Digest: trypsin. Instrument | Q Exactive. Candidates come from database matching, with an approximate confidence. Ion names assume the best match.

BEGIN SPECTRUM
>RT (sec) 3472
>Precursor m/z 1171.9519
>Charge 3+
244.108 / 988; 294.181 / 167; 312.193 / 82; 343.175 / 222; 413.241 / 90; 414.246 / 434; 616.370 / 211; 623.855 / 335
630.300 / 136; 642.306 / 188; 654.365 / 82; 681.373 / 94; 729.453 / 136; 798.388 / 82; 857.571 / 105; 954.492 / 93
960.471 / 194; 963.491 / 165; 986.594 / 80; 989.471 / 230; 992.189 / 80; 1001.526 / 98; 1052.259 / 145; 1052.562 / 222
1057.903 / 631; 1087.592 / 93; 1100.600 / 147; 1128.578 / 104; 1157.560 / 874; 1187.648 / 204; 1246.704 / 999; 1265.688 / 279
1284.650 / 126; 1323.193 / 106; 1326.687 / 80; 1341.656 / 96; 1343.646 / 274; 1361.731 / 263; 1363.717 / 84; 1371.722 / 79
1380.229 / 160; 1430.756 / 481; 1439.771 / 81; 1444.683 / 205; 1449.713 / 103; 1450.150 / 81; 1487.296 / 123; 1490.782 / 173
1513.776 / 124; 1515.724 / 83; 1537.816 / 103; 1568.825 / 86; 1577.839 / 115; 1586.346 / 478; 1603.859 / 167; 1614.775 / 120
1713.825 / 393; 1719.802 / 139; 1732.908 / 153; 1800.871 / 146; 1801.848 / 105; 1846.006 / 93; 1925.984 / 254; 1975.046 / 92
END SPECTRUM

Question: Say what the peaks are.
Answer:
616.37: y(6)
729.45: y(7)
986.59: y(9)
1246.70: y(11)
623.86: y(11)²⁺
1361.73: y(12)
681.37: y(12)²⁺
1490.78: y(13)
1603.86: y(14)
1732.91: y(15)
1846.01: y(16)
1975.05: y(17)
1087.59: y(19)²⁺
1187.65: y(21)²⁺
1265.69: y(23)²⁺
1323.19: y(24)²⁺
1380.23: y(25)²⁺
1430.76: y(26)²⁺
1487.30: y(27)²⁺
1537.82: y(28)²⁺
1586.35: y(29)²⁺
1057.90: y(29)³⁺
244.11: b(2)
343.18: b(3)
654.37: b(6)
1513.78: b(28)²⁺
1371.72: y(25)-NH3²⁺
1577.84: y(29)-NH3²⁺
294.18: internal PTI-H2O
312.19: internal PTI
413.24: internal PTIT

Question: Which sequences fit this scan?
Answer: WGVPTITNDGVSIAKEIELEDPYEKIGAELVK 99%